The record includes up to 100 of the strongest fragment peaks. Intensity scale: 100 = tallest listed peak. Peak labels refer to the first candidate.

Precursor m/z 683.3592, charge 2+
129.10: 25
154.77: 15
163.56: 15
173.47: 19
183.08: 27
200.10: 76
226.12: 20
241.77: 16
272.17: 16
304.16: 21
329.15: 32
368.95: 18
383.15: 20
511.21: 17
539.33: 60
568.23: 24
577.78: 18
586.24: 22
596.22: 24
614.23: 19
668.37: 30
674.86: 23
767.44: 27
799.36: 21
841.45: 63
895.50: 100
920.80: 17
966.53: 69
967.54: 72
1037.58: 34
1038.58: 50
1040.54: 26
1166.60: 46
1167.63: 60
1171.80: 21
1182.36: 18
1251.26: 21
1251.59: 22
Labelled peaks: {"y5": 539.33, "y6": 668.37, "y7": 767.44, "y9": 895.50, "y10": 966.53, "y11": 1037.58, "y12": 1166.60, "b2": 200.10, "b3": 329.15, "b2-17": 183.08, "b4-17": 383.15, "b6-17": 511.21, "prec-17^2": 674.86, "y10 13C": 967.54}
Call: AQEAAGAVEGPLPR, probability 0.99
Elemental formula: C58H96N18O20 | Precursor mass error: -0.7 ppm | Share of listed intensity explained: 52% | Bonds covered: 7 of 13 | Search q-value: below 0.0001 | Source protein: Spectrin beta chain (Sptbn4, Q8VIE5) | Position in protein: 1103-1116 | Species: Mus musculus

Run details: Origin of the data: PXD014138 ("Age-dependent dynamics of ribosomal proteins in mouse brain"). In terms of species, the sample is from Mus musculus. Conditions of this sample: strain: CD-1 IGS. The protease used was trypsin. Source instrument: Orbitrap Fusion.